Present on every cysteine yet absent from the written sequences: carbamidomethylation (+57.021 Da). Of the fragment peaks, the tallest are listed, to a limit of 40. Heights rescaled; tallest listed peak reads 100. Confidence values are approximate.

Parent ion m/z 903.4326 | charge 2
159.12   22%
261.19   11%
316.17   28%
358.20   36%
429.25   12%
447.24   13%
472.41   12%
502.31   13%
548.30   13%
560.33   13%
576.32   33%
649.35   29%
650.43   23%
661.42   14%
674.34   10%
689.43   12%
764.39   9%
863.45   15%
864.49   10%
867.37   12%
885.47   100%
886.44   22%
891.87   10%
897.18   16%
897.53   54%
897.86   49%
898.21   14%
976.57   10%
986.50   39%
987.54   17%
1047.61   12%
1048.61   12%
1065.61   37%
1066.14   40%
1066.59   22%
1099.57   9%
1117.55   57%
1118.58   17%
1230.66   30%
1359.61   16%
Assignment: LFWEIMTPNGDGSPGGK (confidence 99%)
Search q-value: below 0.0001
Taxon: Nitrosopumilus maritimus
Precursor neutral mass: 1804.851 Da
Stretches of unproven order: L1-W3, P8-N9, G10-D11, G12-S13, P14-K17
Peak labels:
885.47,y10
1117.55,y12
986.50,y11
358.20,y4
576.32,b4
1230.66,y13
886.44,y10 13C
159.12,Imm-W
987.54,y11 13C
1118.58,y12 13C
1359.61,y14
661.42,a5
502.31,y6
548.30,a4
447.24,b3
429.25,b3-H2O
689.43,b5
867.37,y10-H2O
261.19,y3 or b2
674.34,y8
764.39,y15-H2O 2+
1099.57,y12-H2O

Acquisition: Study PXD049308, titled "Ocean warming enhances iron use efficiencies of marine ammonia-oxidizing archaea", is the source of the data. Organism: Nitrosopumilus maritimus SCM1. Digest: trypsin. Source instrument: Orbitrap Fusion. Fragment m/z values are accurate only to about 0.5.